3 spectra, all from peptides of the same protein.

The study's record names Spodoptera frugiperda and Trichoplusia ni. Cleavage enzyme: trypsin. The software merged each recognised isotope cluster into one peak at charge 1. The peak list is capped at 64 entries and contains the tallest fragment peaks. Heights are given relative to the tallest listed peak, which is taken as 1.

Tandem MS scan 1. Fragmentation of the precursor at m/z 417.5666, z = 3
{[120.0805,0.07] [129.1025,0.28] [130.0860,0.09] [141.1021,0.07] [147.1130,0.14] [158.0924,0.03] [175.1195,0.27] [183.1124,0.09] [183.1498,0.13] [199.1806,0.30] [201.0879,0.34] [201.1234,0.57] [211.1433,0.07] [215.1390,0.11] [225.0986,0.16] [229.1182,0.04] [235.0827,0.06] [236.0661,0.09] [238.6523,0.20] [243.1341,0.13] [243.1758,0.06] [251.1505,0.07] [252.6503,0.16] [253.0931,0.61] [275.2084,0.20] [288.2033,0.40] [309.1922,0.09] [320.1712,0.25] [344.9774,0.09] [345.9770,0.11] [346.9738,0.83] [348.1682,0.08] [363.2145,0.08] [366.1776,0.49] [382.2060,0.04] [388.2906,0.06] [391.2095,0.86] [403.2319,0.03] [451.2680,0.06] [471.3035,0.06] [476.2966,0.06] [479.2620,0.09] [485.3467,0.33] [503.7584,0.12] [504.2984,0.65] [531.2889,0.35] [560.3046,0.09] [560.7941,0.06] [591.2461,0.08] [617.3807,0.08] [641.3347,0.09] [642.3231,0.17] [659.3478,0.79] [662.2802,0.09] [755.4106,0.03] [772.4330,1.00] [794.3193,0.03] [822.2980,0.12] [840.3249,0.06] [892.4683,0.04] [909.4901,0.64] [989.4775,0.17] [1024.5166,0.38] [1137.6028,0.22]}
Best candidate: LIDHLQNELR
Confidence: 99%
Ions assigned:
  772.43 y6
  659.35 y5
  909.49 y7
  366.18 internal-IDH
  288.20 y2
  1024.52 y8
  531.29 y4
  199.18 a2
  175.12 y1
  1137.60 y9
  642.32 y5-NH3
  503.76 y8-H2O^2
  560.30 y9-H2O^2
  479.26 b4
  641.33 y5-H2O
  560.79 y9-NH3^2
  451.27 a4
  892.47 y7-NH3
  158.09 y1-NH3
  755.41 y6-NH3

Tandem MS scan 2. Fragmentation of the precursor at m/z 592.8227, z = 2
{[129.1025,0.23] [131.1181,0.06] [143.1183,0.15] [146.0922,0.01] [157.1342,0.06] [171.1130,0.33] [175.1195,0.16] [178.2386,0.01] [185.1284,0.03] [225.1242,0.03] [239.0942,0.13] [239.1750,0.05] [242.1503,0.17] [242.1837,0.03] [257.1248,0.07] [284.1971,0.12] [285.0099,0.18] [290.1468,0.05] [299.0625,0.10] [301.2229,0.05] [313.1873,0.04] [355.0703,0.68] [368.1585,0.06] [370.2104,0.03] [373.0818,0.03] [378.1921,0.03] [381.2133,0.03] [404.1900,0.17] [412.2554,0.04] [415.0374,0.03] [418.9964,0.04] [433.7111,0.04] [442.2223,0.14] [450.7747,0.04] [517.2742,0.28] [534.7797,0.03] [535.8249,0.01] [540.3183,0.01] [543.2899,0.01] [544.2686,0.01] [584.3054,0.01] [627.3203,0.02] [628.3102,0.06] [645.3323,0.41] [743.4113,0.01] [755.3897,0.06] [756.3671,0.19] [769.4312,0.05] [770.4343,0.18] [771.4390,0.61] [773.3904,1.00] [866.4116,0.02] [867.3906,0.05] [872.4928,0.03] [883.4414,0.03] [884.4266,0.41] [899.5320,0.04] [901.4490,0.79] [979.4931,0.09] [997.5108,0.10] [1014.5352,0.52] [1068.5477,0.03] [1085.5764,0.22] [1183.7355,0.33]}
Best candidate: VALQQQLNDR
Confidence: 99%
Ions assigned:
  773.39 y6
  901.45 y7
  1014.54 y8
  645.33 y5
  884.43 y7-NH3
  171.11 b2
  517.27 y4
  1085.58 y9
  756.37 y6-NH3
  404.19 y3
  242.15 internal-LQ
  175.12 y1
  143.12 a2
  442.22 y7-H2O^2
  284.20 b3
  997.51 y8-NH3
  257.12 internal-QQ
  628.31 y5-NH3
  157.13 internal-AL-CO
  290.15 y2
  313.19 internal-ALQ
  412.26 b4
  378.19 y6-H2O^2
  370.21 internal-LQQ
  883.44 y7-H2O
  185.13 internal-AL
  1068.55 y9-NH3
  534.78 y9-NH3^2
  627.32 y5-H2O
  540.32 b5
  584.31 prec-NH3^2
  543.29 y9^2

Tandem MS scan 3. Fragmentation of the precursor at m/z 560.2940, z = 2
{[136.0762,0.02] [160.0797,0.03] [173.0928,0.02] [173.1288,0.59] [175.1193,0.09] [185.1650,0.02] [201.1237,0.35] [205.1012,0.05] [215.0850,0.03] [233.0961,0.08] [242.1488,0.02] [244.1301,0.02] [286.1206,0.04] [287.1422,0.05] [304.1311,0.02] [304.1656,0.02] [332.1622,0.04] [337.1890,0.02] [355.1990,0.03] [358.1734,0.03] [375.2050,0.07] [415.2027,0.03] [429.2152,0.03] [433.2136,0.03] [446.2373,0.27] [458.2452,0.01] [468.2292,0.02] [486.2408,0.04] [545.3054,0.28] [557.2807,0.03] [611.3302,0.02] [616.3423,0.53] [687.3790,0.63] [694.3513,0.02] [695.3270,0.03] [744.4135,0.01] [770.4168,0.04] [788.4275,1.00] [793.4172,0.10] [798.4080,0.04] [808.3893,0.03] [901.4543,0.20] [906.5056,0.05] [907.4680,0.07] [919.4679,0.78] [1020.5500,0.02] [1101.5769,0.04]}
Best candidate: SLMTAAVAAER
Confidence: 99%
Ions assigned:
  788.43 y8
  919.47 y9
  687.38 y7
  173.13 a2
  616.34 y6
  201.12 b2
  545.31 y5
  446.24 y4
  901.45 y9-H2O
  175.12 y1
  233.10 internal-MT
  205.10 internal-MT-CO
  286.12 internal-MTA-H2O
  486.24 b5-H2O
  770.42 y8-H2O
  332.16 b3
  215.09 internal-MT-H2O
  358.17 y3-NH3
  415.20 b4-H2O
  433.21 b4
  557.28 b6-H2O
  244.13 internal-TAA
  173.09 internal-TA
  304.17 y2
  242.15 internal-AAV
  304.13 internal-MTA

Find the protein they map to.
Huntington interacting protein related 1 isoform X1 (LOC113501983, A0A7E5WEL9, Trichoplusia ni).